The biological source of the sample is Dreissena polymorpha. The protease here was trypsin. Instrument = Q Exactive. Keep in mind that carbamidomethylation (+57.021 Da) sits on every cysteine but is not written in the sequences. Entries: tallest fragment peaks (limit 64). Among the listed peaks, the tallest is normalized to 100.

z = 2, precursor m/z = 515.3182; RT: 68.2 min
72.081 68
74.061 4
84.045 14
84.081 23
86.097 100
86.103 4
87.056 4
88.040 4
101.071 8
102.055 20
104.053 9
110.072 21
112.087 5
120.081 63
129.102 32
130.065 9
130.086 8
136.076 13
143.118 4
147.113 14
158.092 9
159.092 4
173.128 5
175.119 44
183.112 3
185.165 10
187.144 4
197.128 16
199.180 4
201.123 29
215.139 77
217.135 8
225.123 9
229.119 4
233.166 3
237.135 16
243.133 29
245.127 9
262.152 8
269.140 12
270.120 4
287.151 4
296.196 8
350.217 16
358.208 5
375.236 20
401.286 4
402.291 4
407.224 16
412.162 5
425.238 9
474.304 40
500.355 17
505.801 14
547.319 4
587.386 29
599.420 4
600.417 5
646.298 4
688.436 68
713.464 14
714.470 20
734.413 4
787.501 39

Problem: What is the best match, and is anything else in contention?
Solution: ELVTLVLSR
Chance of being right: 0.99

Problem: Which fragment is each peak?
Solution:
  86.10 immonium L/I
  215.14 a2
  688.44 y6
  72.08 immonium V
  175.12 y1
  474.30 y4
  787.50 y7
  243.13 b2
  201.12 int(VT)
  587.39 y5
  102.06 a1
  375.24 y3
  84.05 immonium E-H2O
  245.13 y2-NH3
  425.24 b4-H2O
  225.12 b2-H2O
  158.09 y1-NH3
  262.15 y2
  173.13 int(VT-CO)
  358.21 y3-NH3
  112.09 immonium R-NH3
  74.06 immonium T
  183.11 int(VT-H2O)

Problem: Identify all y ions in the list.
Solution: y1, y2, y3, y4, y5, y6 and y7.